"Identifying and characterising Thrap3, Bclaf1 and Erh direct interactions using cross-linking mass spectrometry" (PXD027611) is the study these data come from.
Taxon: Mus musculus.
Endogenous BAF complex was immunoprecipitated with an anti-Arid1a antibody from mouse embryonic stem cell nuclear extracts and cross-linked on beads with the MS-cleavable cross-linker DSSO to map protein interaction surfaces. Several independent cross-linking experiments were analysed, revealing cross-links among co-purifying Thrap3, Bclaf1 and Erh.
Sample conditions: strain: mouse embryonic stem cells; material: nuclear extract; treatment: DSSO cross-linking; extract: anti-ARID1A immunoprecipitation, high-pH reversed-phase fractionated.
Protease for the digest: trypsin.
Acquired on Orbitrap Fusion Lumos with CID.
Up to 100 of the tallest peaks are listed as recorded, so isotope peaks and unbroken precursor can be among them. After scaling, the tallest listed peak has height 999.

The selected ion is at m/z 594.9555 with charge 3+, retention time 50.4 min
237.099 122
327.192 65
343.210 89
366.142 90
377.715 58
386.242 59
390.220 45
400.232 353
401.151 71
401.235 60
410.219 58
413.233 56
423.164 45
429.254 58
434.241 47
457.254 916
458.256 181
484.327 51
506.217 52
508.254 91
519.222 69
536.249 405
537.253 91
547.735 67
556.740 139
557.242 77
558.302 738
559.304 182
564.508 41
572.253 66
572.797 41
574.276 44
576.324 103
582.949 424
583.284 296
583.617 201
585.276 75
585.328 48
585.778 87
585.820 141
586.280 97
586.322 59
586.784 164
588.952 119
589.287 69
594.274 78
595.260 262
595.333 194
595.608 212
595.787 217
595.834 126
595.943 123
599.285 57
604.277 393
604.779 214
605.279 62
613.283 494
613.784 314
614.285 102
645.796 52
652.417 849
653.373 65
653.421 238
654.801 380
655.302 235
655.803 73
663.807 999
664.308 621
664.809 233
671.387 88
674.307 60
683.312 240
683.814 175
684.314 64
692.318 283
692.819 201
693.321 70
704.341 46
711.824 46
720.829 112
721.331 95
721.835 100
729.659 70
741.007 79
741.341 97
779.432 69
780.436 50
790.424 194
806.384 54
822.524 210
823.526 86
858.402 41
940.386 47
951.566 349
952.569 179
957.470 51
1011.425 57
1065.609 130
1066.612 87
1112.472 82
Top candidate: MDNDHVIDATLTGGPAR
Certainty: 99%
PTMs: none
Monoisotopic mass: 1781.8366 Da
Share of listed intensity explained: 55%
Protein's organism: Mus musculus
Residues the ladder does not order: M1-D8, P15-R17
Peak annotations: 327.19 [y7-18(2+)] | 343.21 [y3] | 377.72 [y8-18(2+)] | 400.23 [y4] | 401.24 [y4+i] | 413.23 [y9-18(2+)] | 457.25 [y5] | 458.26 [y5+i] | 506.22 [b9(2+)] | 547.74 [b10-18(2+)] | 556.74 [b10(2+)] | 557.24 [b10(2+)+i] | 558.30 [y6] | 559.30 [y6+i] | 588.95 [prec-18(3+)] | 589.29 [prec-18(3+)+i] | 604.28 [b11-18(2+)] | 604.78 [b11-18(2+)+i] | 605.28 [b11-18(2+)+2i] | 613.28 [b11(2+)] | 613.78 [b11(2+)+i] | 614.29 [b11(2+)+2i] | 653.37 [y7-18] | 654.80 [b12-18(2+)] | 655.30 [b12-18(2+)+i] | 655.80 [b12-18(2+)+2i] | 663.81 [b12(2+)] | 664.31 [b12(2+)+i] | 664.81 [b12(2+)+2i] | 671.39 [y7] | 683.31 [b13-18(2+)] | 683.81 [b13-18(2+)+i] | 684.31 [b13-18(2+)+2i] | 692.32 [b13(2+)] | 692.82 [b13(2+)+i] | 693.32 [b13(2+)+2i] | 711.82 [b14-18(2+)] | 720.83 [b14(2+)] | 721.33 [b14(2+)+i] | 721.84 [b14(2+)+2i] | 940.39 [b8] | 1011.43 [b9] | 1112.47 [b10]